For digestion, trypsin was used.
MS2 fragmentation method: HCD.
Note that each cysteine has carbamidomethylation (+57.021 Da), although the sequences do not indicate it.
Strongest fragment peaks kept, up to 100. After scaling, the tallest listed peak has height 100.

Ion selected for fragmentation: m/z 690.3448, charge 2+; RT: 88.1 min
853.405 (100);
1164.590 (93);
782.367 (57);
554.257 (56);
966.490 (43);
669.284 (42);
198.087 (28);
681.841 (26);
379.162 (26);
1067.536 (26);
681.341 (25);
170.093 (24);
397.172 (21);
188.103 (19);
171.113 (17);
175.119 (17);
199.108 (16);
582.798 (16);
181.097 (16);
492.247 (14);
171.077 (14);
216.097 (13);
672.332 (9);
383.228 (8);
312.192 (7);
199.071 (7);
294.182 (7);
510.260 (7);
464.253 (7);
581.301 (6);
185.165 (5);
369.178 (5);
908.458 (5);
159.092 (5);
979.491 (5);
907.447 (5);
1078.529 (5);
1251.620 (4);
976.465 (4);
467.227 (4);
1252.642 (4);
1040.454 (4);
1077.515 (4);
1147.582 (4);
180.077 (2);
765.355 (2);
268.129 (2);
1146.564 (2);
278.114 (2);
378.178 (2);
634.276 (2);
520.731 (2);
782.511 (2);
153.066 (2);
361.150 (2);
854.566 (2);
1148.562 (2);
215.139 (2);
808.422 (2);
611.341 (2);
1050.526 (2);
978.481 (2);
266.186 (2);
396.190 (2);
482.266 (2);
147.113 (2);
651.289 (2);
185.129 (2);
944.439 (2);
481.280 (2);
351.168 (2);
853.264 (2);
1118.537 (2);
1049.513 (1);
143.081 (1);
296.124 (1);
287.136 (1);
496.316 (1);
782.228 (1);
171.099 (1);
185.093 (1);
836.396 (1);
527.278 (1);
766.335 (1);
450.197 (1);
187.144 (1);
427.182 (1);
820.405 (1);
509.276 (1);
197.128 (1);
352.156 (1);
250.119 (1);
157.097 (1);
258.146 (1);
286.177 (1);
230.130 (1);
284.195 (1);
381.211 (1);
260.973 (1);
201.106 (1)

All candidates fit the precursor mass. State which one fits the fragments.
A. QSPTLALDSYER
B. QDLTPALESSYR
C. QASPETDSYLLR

A, peptide QSPTLALDSYER.

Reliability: 99%
Interpreted peaks: 853.405 is y7 | 1164.590 is y10 | 782.367 is y6 | 554.257 is y4 | 966.490 is y8 | 669.284 is y5 | 198.087 is b2-H2O | 681.841 is precursor-H2O++ iso1 | 1067.536 is y9 | 681.341 is precursor-H2O++ | 397.172 is b4-NH3 | 188.103 is a2 | 171.113 is internal PT-CO | 175.119 is y1 | 199.108 is internal PT | 582.798 is y10++ | 181.097 is internal PT-H2O | 216.097 is b2 | 383.228 is internal PTLA | 312.192 is internal PTL | 199.071 is b2-NH3 | 294.182 is internal PTL-H2O | 510.260 is b5-NH3 | 1251.620 is y11 | 467.227 is y3 | 215.139 is internal TL | 808.422 is b8-H2O | 611.341 is internal PTLALD | 396.190 is b4-H2O | 185.129 is internal LA | 296.124 is b3-NH3 | 287.136 is y2-NH3 | 496.316 is internal PTLAL | 185.093 is internal SP | 527.278 is b5 | 450.197 is y3-NH3 | 187.144 is internal TL-CO | 509.276 is b5-H2O | 197.128 is internal TL-H2O | 157.097 is internal SP-CO | 286.177 is internal TLA